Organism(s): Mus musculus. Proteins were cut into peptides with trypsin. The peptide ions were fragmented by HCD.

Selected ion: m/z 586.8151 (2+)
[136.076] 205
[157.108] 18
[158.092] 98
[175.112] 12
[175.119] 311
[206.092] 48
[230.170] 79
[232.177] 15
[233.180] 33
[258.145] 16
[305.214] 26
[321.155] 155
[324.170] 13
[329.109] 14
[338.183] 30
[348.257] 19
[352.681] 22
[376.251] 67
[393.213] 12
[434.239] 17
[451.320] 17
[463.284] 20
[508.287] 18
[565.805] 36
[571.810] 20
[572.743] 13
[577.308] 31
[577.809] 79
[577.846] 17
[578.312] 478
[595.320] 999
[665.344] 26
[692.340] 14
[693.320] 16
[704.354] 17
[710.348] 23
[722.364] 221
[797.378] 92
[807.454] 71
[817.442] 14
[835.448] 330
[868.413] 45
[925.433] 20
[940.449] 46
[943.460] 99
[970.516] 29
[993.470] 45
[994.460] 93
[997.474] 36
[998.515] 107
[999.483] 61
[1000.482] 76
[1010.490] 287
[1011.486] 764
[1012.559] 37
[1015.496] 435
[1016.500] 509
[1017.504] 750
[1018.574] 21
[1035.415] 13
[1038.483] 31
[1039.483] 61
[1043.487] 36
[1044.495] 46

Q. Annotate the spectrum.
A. y1 (175.119), y2 (338.183), y4 (508.287), y5 (595.320), y6 (710.348), y7 (797.378), b1 (376.251), b2 (463.284), b3 (578.312), b4 (665.344), b5 (722.364), b6 (835.448), b7 (998.515), y1-18 (157.108), y1-17 (158.092), y2-17 (321.155), y3-17 (434.239), y5-18 (577.308), y6-18 (692.340), y6-17 (693.320), b5-18 (704.354), b6-18 (817.442), a1 (348.257), a6 (807.454), a7 (970.516), precursor-18^2+ (577.809), internal-SGL (258.145), immonium Y (136.076), tag ion (305.214)

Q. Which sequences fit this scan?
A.
- [TMTpro]-ASDSGLYR (almost certain)